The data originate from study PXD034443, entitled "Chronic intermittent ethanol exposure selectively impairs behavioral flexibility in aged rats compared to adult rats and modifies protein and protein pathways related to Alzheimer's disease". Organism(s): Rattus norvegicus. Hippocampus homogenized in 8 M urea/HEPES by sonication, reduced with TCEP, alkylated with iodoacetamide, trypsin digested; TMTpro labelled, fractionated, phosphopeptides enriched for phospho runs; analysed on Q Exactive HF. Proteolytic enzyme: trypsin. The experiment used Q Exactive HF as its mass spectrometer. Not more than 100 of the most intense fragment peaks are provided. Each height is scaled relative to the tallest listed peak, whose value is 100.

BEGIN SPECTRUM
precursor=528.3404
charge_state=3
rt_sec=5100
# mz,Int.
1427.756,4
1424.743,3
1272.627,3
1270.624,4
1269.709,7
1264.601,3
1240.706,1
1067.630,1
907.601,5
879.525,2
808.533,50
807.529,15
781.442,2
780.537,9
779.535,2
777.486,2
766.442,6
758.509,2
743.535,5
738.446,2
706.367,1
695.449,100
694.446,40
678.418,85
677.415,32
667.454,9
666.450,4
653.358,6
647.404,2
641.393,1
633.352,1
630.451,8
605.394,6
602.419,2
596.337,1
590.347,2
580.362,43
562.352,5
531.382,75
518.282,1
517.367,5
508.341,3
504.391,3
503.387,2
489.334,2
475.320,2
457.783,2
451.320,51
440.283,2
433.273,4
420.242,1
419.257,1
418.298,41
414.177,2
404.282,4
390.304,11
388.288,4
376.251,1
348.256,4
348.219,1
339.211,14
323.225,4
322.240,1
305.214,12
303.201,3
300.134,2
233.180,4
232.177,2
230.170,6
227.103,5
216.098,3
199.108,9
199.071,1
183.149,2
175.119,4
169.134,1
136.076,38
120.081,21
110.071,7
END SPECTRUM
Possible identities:
* [+304.2071]-LIYLVPEK[+304.2071] | 0.99
Molecular formula: C64[13C]14H129N11[15N]4O18; Calculated monoisotopic mass: 1581.9991 Da; Share of listed intensity explained: 47%; Residues whose order the peaks leave open: none
Fragment assignments: 451.320 is y_1, 580.362 is y_2, 677.415 is y_3, 339.211 is y_3++, 418.298 is b_1, 531.382 is b_2, 694.446 is b_3, 807.529 is b_4, 562.352 is y_2-H2O, 390.304 is a_1, 503.387 is a_2, 666.450 is a_3, 779.535 is a_4, 199.108 is internal-PE-CO, 227.103 is internal-PE, 136.076 is imm Y, 305.214 is intact tag